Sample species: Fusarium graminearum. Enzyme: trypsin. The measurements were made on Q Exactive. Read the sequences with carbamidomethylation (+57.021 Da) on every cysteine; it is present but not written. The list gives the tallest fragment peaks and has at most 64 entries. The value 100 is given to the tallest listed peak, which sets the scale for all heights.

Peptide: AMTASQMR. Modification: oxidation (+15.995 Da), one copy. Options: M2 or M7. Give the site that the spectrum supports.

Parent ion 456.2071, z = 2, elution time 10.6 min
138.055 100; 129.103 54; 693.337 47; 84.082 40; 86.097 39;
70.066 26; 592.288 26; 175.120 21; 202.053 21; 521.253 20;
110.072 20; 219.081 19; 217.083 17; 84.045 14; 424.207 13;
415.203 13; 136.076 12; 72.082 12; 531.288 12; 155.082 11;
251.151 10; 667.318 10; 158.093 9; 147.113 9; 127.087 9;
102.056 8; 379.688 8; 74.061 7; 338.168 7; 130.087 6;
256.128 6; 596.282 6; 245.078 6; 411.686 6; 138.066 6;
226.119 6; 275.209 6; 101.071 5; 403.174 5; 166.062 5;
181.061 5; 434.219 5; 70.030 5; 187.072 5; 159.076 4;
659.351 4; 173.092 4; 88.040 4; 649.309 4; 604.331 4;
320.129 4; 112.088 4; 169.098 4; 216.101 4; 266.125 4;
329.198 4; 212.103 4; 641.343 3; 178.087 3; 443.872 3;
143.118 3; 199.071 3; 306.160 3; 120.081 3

The assignment to M2 agrees with y4 at 521.253, y5 at 592.288 and y6 at 693.337, while the assignment to M7 does not. Site: M2. Peptide: AM(ox)TASQMR.

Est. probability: 99%
Peak annotations:
y1: 175.120
y2: 306.160
y3: 434.219
y4: 521.253
y5: 592.288
y6: 693.337
b2: 219.081
b3: 320.129
y1-NH3: 158.093
y6-H2O++: 338.168
y7-H2O++: 411.686
b2-CH4SO: 155.082
b3-CH4SO: 256.128
precursor-CH4SO++: 424.207
imm(T): 74.061
imm(Q-NH3): 84.045
imm(Q): 101.071
imm(R-NH3): 112.088